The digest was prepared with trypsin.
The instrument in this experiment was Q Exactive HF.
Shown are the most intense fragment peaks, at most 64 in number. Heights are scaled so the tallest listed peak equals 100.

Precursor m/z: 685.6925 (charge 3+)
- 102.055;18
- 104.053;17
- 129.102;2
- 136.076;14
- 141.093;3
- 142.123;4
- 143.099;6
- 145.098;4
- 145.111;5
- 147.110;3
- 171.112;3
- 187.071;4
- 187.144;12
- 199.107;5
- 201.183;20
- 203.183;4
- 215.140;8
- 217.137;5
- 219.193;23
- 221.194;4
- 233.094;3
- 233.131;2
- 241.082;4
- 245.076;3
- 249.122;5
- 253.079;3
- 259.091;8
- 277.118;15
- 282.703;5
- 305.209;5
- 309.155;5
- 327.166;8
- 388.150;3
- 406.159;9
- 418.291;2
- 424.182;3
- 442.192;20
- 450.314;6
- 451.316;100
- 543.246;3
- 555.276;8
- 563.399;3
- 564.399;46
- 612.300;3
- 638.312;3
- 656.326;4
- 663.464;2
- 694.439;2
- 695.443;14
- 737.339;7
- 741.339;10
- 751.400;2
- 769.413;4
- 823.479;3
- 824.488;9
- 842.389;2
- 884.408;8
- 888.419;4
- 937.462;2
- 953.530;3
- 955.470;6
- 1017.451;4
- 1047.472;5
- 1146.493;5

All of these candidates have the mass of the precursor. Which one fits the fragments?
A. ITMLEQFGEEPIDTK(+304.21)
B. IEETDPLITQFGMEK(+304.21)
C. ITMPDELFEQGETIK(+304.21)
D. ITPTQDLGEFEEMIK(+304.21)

D: ITPTQDLGEFEEMIK(+304.21).

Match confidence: 99%
Annotation: 451.316 [y1], 564.399 [y2], 442.192 [int. PTQD], 102.055 [imm E], 104.053 [imm M], 277.118 [int. EF], 695.443 [y3], 187.144 [a2], 824.488 [y4], 406.159 [int. EFE], 215.140 [b2], 555.276 [int. PTQDL], 327.166 [int. PTQ], 259.091 [int. EE], 955.470 [b9], 309.155 [int. PTQ-H2O], 282.703 [y2++], 199.107 [int. TP], 249.122 [int. EF-CO], 187.071 [int. GE], 241.082 [int. EE-H2O], 656.326 [b6], 769.413 [b7], 171.112 [int. LG], 388.150 [int. EFE-H2O], 953.530 [y5], 612.300 [int. PTQDLG], 638.312 [b6-H2O], 937.462 [b9-H2O], 751.400 [b7-H2O]